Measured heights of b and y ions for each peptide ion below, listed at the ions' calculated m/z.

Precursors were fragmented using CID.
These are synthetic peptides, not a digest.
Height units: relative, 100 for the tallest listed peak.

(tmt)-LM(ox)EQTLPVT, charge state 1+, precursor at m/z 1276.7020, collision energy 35
	[490.290,1] = b(2)
	[619.332,4] = b(3)
	[747.391,7] = b(4)
	[848.439,26] = b(5)
	[961.523,100] = b(6)
	[1058.575,4] = b(7)
	[1157.644,41] = b(8)

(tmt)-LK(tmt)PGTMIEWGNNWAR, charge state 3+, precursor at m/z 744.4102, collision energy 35
	[246.156,3] = y(2)
	[273.643,1] = y(4)^2
	[330.664,3] = y(5)^2
	[343.254,26] = b(1)
	[350.760,29] = b(2)^2
	[359.175,3] = y(6)^2
	[399.286,1] = b(3)^2
	[427.797,15] = b(4)^2
	[432.235,6] = y(3)
	[452.215,3] = y(7)^2
	[478.321,32] = b(5)^2
	[516.736,6] = y(8)^2
	[543.841,69] = b(6)^2
	[546.278,15] = y(4)
	[573.278,4] = y(9)^2
	[600.383,100] = b(7)^2
	[638.798,6] = y(10)^2
	[660.321,25] = y(5)
	[664.904,100] = b(8)^2
	[689.322,32] = y(11)^2
	[700.512,44] = b(2)
	[717.343,72] = y(6)
	[757.944,12] = b(9)^2
	[766.359,7] = y(13)^2
	[786.455,28] = b(10)^2
	[843.476,31] = b(11)^2
	[854.586,6] = b(4)
	[900.498,47] = b(12)^2
	[903.422,76] = y(7)
	[944.988,44] = y(14)^2
	[955.634,7] = b(5)
	[993.537,18] = b(13)^2
	[1029.056,22] = b(14)^2
	[1032.465,56] = y(8)
	[1086.675,11] = b(6)
	[1145.549,21] = y(9)
	[1199.759,6] = b(7)
	[1276.589,8] = y(10)
	[1328.801,8] = b(8)
	[1377.637,3] = y(11)
	[1434.658,1] = y(12)
	[1514.880,3] = b(9)
	[1531.711,19] = y(13)

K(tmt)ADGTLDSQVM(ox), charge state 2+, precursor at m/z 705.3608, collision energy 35
	[265.122,13] = y(2)
	[393.180,3] = y(3)
	[429.302,5] = b(2)
	[465.758,2] = b(7)^2
	[480.212,5] = y(4)
	[509.274,3] = b(8)^2
	[544.329,8] = b(3)
	[573.304,15] = b(9)^2
	[595.239,5] = y(5)
	[601.351,2] = b(4)
	[622.838,100] = b(10)^2
	[815.482,12] = b(6)
	[866.392,3] = y(8)
	[930.509,17] = b(7)
	[981.419,3] = y(9)
	[1017.541,8] = b(8)
	[1145.600,25] = b(9)
	[1244.668,8] = b(10)

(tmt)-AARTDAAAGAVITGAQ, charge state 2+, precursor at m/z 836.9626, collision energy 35
	[372.244,2] = b(2)
	[376.183,2] = y(4)
	[489.267,2] = y(5)
	[507.780,4] = b(9)^2
	[528.346,1] = b(3)
	[543.299,22] = b(10)^2
	[592.833,38] = b(11)^2
	[649.375,48] = b(12)^2
	[699.899,38] = b(13)^2
	[728.409,41] = b(14)^2
	[744.420,21] = b(5)
	[763.928,100] = b(15)^2
	[787.431,2] = y(9)
	[815.457,4] = b(6)
	[886.494,5] = b(7)
	[929.505,2] = y(11)
	[957.531,7] = b(8)
	[1014.553,3] = b(9)
	[1085.590,11] = b(10)
	[1184.658,21] = b(11)
	[1297.743,17] = b(12)
	[1372.718,2] = y(15)
	[1398.790,2] = b(13)
	[1455.812,1] = b(14)
	[1526.849,1] = b(15)